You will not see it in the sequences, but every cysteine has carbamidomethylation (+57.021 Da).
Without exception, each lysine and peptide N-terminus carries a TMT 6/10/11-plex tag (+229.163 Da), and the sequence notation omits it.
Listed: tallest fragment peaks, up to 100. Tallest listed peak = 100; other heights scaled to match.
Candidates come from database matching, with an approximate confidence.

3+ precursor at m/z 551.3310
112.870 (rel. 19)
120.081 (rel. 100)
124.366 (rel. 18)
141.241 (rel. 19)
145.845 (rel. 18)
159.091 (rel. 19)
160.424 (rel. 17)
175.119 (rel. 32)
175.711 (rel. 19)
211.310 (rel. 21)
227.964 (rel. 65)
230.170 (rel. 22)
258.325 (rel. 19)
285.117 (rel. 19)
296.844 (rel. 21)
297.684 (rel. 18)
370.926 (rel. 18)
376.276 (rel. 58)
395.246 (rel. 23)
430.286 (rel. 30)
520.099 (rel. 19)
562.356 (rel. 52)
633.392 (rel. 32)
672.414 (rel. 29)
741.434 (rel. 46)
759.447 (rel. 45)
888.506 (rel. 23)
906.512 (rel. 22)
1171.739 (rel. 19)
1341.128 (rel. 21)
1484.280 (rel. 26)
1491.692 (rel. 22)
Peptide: VTLESFLAWK, probability 0.99
Formula: C74[13C]8H128N14[15N]2O19 | Backbone bonds with an ion: 7 of 9 | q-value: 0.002 | Protein match: Zinc finger CCCH domain-containing protein 15 homolog (CG8635, Q7JWR9) | Protein positions: 240-249 | Measured neutral mass: 1650.971 Da | Order not fixed by the main ion series: V1-T2, L3-E4
Matched peaks: 120.081 is F immonium, 159.091 is W immonium, 230.170 is tag ion, 376.276 is y1, 430.286 is b2, 562.356 is y2, 633.392 is y3, 672.414 is b4, 741.434 is b5-H2O, 759.447 is b5, 888.506 is b6-H2O, 906.512 is b6

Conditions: The sample was sourced from Drosophila melanogaster. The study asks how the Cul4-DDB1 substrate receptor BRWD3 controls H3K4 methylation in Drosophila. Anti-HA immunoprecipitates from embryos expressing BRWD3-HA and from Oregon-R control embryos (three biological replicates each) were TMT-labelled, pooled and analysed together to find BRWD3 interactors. Sample details: material: embryos; time: 18-24 h after egg laying; extract: anti-HA immunoprecipitation; mixed conditions: BRWD3-HA IP and Oregon-R control IP, 3 replicates each. Digestion of the proteins employed trypsin. Mass spectrometer Orbitrap Fusion, fragmentation HCD.